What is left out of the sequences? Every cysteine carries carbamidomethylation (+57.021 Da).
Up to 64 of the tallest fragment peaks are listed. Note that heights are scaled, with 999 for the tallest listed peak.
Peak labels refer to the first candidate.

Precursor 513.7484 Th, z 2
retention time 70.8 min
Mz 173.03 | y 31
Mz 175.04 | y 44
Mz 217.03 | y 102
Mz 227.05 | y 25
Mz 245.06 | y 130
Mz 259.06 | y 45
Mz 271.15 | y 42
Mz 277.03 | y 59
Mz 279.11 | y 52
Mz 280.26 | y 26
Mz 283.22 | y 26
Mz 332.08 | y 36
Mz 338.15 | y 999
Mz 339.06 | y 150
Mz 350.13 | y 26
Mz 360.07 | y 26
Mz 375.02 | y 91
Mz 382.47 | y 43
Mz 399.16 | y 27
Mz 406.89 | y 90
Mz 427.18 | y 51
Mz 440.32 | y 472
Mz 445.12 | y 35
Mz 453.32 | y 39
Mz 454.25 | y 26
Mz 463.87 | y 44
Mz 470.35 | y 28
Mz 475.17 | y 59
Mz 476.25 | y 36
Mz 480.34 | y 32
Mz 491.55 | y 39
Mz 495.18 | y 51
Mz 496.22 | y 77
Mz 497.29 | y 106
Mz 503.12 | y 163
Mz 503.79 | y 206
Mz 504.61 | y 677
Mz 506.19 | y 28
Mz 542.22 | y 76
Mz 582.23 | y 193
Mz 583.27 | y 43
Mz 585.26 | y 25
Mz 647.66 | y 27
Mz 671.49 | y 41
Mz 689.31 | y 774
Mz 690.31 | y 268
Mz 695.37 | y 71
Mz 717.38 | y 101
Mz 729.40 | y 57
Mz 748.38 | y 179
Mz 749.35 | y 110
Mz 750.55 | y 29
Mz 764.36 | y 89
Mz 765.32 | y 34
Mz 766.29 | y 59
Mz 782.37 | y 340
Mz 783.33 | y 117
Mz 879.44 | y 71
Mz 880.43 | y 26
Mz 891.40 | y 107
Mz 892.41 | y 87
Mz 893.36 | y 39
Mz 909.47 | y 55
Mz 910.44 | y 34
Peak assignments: 175.04 y1 +R, 338.15 y2 +Y, 453.32 y3 +D, 582.23 y4 +E, 695.37 y5 +I, 782.37 y6 +S, 879.44 y7 +P, 440.32 y7 2+, 245.06 b2 +FP, 332.08 b3 +S, 689.31 b6 +IED, 764.36 y6-H2O, 227.05 b2-H2O, 427.18 b4-H2O, 217.03 a2, 504.61 precursor-H2O 2+, 583.27 y4 M+1, 690.31 b6 M+1, 783.33 y6 M+1, 880.43 y7 M+1
Possible peptides:
- FPSIEDYR (confidence 99%)
Theoretical neutral mass: 1025.4818 Da; Matched intensity: 63%; Backbone bonds with an ion: 7 of 7; Protein match: oligo-1,6-glucosidase (HNR31_001490, A0A7W0C023); Protein positions: 378-385; Protein's organism: Thermaerobacillus caldiproteolyticus; Neutral mass: 1025.482 Da; Residues whose order the peaks leave open: none

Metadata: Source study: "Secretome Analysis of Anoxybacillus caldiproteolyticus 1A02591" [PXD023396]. Source organism: Thermaerobacillus caldiproteolyticus. Sample conditions: strain: 1A02591; material: culture supernatant (secretome); medium: casein medium (0.3% casein, 0.2% yeast extract, artificial seawater, pH 7.5); time: 12 h growth at 55°C; extract: TCA/acetone precipitated proteins, trypsin digest; genome: JAEILW000000000. Proteins were cut into peptides with trypsin. Tandem mass spectra were obtained on LTQ Orbitrap Elite by means of CID fragmentation. Low-resolution MS/MS; allow 0.5 m/z on fragment masses.